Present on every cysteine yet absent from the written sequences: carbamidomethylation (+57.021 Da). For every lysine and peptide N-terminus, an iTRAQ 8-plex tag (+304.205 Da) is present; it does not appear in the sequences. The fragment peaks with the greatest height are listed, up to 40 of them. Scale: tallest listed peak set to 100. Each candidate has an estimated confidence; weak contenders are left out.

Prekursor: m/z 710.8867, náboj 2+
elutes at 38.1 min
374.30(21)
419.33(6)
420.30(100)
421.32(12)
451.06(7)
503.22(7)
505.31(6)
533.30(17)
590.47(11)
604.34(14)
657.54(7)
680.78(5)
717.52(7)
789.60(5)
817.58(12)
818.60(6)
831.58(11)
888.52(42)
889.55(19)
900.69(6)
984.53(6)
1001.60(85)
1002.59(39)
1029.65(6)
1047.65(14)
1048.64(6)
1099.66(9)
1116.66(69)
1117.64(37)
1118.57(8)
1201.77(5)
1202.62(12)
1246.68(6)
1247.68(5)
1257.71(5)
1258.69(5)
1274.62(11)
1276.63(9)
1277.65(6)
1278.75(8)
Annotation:
mz,ion
374.30,y3 +AQR
503.22,y4 +E
604.34,y5 +T
717.52,y6 +L
831.58,y7 +N
888.52,y8 +G
1001.60,y9 +L
420.30,b1 +D
533.30,b2 +L
590.47,b3 +G
817.58,b5 +NL
1047.65,b7 +TE
1246.68,b9 +AQ
984.53,y9-17
900.69,b6-18
1029.65,b7-18
505.31,a2
789.60,a5
421.32,b1 M+1
818.60,b5 M+1
889.55,y8 M+1
1002.59,y9 M+1
1048.64,b7 M+1
1247.68,b9 M+1
Putative peptide: DLGNLTEAQR (secure)
Intensity explained: 69%
Bond coverage: 8 of 9
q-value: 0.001
Neutral mass: 1419.759 Da
Order taken from the database: A8-Q9

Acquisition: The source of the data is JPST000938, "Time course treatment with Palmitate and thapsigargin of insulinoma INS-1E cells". Taxonomy: Rattus rattus. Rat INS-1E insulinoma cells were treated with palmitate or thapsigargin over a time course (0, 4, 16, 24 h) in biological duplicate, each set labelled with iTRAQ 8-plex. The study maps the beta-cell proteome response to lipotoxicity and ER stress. Conditions of this sample: material: INS-1E insulinoma cells; strain: INS-1E. The protease used was trypsin. How were the spectra acquired? On LTQ Orbitrap Velos, using CID. The fragment scans are low resolution (about ±0.5 m/z).